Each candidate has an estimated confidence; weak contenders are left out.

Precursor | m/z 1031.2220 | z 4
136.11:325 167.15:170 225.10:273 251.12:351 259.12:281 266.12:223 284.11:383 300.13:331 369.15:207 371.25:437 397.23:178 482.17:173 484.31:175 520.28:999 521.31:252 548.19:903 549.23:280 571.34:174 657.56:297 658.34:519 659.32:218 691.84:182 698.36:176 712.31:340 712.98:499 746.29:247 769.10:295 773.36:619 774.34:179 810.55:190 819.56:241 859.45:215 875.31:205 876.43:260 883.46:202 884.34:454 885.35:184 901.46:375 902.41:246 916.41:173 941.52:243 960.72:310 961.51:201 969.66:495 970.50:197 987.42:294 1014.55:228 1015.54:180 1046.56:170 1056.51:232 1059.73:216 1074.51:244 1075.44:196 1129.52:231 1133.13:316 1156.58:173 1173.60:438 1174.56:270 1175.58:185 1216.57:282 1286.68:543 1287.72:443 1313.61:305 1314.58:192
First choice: (pyro)-QSPDHPTLGASVLHITENGPTEVDYS(ph)PSDIQDSSLSHK - 90%
PTMs: cyclisation to pyroglutamate on the N-terminus and phosphorylation on S26 | Elemental formula: C173H266N47O68P | Calculated monoisotopic mass: 4120.8539 Da | Species: Mus musculus | Neutral mass: 4120.859 Da | Order not shown by the fragments: Q1-H5, P6-T7, E17-G19, P20-E22, V23-S26, H37-K38
Ions assigned:
| m/z | ion |
|---|---|
| 136.11 | imm. Y |
| 266.12 | y2-H2O |
| 284.11 | y2 |
| 371.25 | y3 |
| 484.31 | y4 |
| 548.19 | b5 |
| 549.23 | b5 M+1 |
| 571.34 | y5 |
| 657.56 | y12^2 |
| 658.34 | y6 |
| 659.32 | y6 M+1 |
| 691.84 | y13-H3PO4^2 |
| 712.31 | b14^2 |
| 746.29 | b7 |
| 769.10 | b15^2 |
| 773.36 | y7 |
| 774.34 | y7 M+1 |
| 819.56 | b16^2 |
| 859.45 | b8 |
| 883.46 | y8-H2O |
| 901.46 | y8 |
| 902.41 | y8 M+1 |
| 916.41 | b9 |
| 969.66 | b19^2 |
| 987.42 | b10 |
| 1014.55 | y9 |
| 1015.54 | y9 M+1 |
| 1059.73 | b21-H2O^2 |
| 1074.51 | b11 |
| 1075.44 | b11 M+1 |
| 1129.52 | y10 |
| 1133.13 | b22^2 |
| 1156.58 | b12-NH3 |
| 1173.60 | b12 |
| 1174.56 | b12 M+1 |
| 1216.57 | y11 |
| 1286.68 | b13 |
| 1287.72 | b13 M+1 |
| 1313.61 | y12 |
| 1314.58 | y12 M+1 |

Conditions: The sample was obtained from Mus musculus. Spectra were acquired on Orbitrap Fusion Lumos. MS2 resolution: low (0.5 m/z tolerance).